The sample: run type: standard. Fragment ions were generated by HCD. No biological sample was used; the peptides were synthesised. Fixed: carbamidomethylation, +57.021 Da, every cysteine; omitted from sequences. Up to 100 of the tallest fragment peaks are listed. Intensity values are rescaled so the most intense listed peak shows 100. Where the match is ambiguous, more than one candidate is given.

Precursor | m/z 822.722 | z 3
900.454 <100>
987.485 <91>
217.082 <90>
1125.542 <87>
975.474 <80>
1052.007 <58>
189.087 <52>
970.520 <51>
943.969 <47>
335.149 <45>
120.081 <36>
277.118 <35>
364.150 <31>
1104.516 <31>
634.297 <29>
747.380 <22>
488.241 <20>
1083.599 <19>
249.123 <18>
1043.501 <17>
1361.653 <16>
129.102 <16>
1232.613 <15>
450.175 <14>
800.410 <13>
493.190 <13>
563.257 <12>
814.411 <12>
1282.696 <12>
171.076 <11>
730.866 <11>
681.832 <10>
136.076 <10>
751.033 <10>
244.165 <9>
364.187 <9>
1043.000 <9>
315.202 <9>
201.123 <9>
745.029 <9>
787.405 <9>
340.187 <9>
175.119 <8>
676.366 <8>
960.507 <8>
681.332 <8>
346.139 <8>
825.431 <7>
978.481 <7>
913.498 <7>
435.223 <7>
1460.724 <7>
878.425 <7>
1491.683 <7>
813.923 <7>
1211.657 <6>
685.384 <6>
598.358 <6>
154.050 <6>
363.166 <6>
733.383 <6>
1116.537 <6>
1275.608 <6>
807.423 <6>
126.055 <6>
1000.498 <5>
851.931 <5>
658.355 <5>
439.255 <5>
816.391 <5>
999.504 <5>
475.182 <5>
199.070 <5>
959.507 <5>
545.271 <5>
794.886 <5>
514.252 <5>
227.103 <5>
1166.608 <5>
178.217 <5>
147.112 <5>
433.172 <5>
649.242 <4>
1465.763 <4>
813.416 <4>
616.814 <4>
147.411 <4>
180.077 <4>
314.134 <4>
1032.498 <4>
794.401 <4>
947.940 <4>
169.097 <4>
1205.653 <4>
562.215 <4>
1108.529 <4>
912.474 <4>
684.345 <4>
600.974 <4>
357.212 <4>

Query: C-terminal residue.
Arginine, written R.

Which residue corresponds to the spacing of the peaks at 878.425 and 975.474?
The interval measures 97.049 and matches proline (P), residue mass 97.053.

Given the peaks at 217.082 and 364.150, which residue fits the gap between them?
gap=147.068; residue=phenylalanine (F); residue mass=147.068

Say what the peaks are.
120.081 is Imm-F | 175.119 is y1 | 189.087 is a2 | 199.070 is b2-H2O | 217.082 is b2 | 227.103 is int(PE) | 249.123 is int(EF-CO) | 277.118 is int(EF) | 314.134 is int(SPE) | 335.149 is y2 | 340.187 is int(PEL) | 346.139 is b3-H2O | 357.212 is int(VEK) | 364.150 is b3 | 439.255 is int(PELV) | 450.175 is y3 | 475.182 is b4-H2O | 488.241 is y8^2+ | 493.190 is b4 | 562.215 is b5-H2O | 563.257 is y4 | 616.814 is y10^2+ | 634.297 is y5 | 649.242 is b6-H2O | 681.332 is y11^2+ | 681.832 is y11^2+ 13C | 730.866 is y12^2+ | 747.380 is y6 | 787.405 is y13^2+ | 851.931 is y14^2+ | 878.425 is y7 | 900.454 is y15^2+ | 943.969 is y16^2+ | 975.474 is y8 | 978.481 is y17-H2O^2+ | 987.485 is y17^2+ | 1043.000 is y18-H2O^2+ | 1043.501 is y18-NH3^2+ | 1052.007 is y18^2+ | 1104.516 is y9 | 1116.537 is y19-H2O^2+ | 1125.542 is y19^2+ | 1232.613 is y10 | 1361.653 is y11 | 1460.724 is y12 | 1491.683 is b13

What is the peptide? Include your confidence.
SEFESSPELVEKEPMLAIDCR - very high, 99%

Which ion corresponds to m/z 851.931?
m/z 851.931 is due to y14^2+, that is, the last 14 residues (ELVEKEPMLAIDCR), charge 2+.

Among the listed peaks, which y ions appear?
y1, y2, y3, y4, y5, y6, y7, y8, y9, y10, y11, y12, y13, y14, y15, y16, y17, y18 and y19.

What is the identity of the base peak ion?
Ion: y15^2+. m/z: 900.454. Corresponds to the last 15 residues (PELVEKEPMLAIDCR), charge 2+.